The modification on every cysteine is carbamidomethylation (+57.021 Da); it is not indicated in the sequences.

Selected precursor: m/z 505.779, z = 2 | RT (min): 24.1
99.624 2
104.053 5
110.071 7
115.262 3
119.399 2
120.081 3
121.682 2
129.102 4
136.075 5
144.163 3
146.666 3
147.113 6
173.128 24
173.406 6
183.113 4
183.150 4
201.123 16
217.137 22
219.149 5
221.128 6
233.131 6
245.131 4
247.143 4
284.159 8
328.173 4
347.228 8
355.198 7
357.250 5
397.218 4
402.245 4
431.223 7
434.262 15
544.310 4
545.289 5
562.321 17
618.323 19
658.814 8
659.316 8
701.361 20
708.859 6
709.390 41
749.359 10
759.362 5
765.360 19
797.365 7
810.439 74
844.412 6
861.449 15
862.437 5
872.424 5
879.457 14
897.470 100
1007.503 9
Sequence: ISTFQSSLK (99%)
Modifications: none
Molecular formula: C45H75N11O15
Monoisotopic mass: 1009.5444 Da
Matched intensity: 58%
Organism: Ferrimicrobium acidiphilum
Measured neutral mass: 1009.543 Da
Order not fixed by the main ion series: S7-L8
Fragment ions: 897.470 (y8), 810.439 (y7), 709.390 (y6), 173.128 (a2), 562.321 (y5), 201.123 (b2), 434.262 (y4), 879.457 (y8-H2O), 284.159 (b3-H2O), 347.228 (y3), 355.198 (y6^2+), 147.113 (y1), 545.289 (y5-NH3), 544.310 (y5-H2O), 129.102 (y1-H2O), 183.113 (b2-H2O), 120.081 (immonium F)

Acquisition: The origin of the sample is Ferrimicrobium acidiphilum DSM 19497. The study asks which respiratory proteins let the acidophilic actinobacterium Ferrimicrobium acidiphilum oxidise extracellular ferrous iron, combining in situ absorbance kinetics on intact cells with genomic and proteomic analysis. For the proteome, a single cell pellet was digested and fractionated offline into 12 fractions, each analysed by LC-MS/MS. Protein cleavage by trypsin. These are HCD spectra acquired on Orbitrap Fusion.